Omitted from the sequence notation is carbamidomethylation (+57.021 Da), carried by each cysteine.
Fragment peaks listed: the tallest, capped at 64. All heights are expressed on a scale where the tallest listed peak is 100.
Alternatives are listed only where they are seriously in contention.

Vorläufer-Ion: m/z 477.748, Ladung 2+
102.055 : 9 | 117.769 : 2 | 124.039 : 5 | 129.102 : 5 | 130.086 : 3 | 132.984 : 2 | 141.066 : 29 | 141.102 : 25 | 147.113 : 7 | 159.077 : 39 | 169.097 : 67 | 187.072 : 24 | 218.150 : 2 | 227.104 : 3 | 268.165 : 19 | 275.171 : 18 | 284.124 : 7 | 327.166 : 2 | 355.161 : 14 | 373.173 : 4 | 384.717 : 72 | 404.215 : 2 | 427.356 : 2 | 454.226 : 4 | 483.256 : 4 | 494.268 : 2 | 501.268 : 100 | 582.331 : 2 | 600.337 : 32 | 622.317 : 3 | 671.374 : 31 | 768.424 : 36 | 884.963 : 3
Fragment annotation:
ion	m/z
y1+ +K	147.113
y2+ +A	218.150
y3+ +G	275.171
y4+ +E	404.215
y5+ +P	501.268
y6+ +V	600.337
y7+ +A	671.374
y8+ +P	768.424
y8++	384.717
b2+ +GE	187.072
b3+ +P	284.124
b4+ +A	355.161
b5+ +V	454.226
y1-H2O+	129.102
y1-NH3+	130.086
y5-H2O+	483.256
y6-H2O+	582.331
a2+	159.077
a4+	327.166
internal PA-CO	141.102
internal PA	169.097
internal EP	227.104
internal PAV	268.165
imm. E	102.055
Best match: GEPAVPEGAK (confidence 99%)
Calculated monoisotopic mass: 953.4818 Da
Cleavages seen: 8 of 9

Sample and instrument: Species listed for the study: Physcomitrium patens and Arabidopsis thaliana. The protease here was trypsin. Acquisition instrument: Q Exactive.